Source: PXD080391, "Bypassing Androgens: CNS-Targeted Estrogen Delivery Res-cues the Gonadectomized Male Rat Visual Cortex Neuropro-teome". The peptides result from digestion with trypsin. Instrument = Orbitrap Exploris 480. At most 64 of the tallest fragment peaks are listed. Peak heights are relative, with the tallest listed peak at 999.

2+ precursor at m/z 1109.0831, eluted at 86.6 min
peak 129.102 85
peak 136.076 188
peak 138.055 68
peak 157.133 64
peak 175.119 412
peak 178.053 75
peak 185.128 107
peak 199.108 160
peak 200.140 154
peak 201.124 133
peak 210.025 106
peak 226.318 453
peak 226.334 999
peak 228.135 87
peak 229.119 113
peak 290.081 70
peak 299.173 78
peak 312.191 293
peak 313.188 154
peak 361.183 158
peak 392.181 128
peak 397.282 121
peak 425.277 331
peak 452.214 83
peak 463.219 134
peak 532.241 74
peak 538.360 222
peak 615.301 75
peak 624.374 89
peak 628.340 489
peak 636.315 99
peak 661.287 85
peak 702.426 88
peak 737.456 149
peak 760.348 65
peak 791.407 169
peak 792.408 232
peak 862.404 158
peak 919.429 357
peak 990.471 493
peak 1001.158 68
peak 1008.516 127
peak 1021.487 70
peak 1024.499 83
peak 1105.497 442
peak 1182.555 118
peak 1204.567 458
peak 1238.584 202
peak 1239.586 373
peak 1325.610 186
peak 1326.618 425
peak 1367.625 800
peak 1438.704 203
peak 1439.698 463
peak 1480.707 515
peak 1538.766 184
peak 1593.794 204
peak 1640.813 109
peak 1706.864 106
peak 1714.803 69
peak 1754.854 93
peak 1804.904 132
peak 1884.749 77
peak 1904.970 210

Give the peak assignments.
m/z 136.076: Y immonium
m/z 157.133: a2
m/z 175.119: y1
m/z 185.128: b2
m/z 312.191: internal-PTL
m/z 313.188: b3
m/z 425.277: internal-PTLL
m/z 538.360: internal-PTLLL
m/z 624.374: b6
m/z 636.315: y5
m/z 737.456: b7
m/z 862.404: y7
m/z 919.429: y8
m/z 990.471: y9
m/z 1008.516: y18-NH3 2+
m/z 1105.497: y10
m/z 1204.567: y11
m/z 1367.625: y12
m/z 1480.707: y13
m/z 1593.794: y14
m/z 1706.864: y15
m/z 1904.970: y17

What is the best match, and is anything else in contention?
IAQPTLLLYVDAGPETMTQR, probability 0.99
Another precursor seems to contribute: DLYANTVLSGGTTMYPGIADR, charge 2, m/z 1108.04; its peaks: b2 229.119, y3 361.183, b3 392.181, b4 463.219, y6 628.340, y7 791.407, y12 1238.584, y13 1325.610, y14 1438.704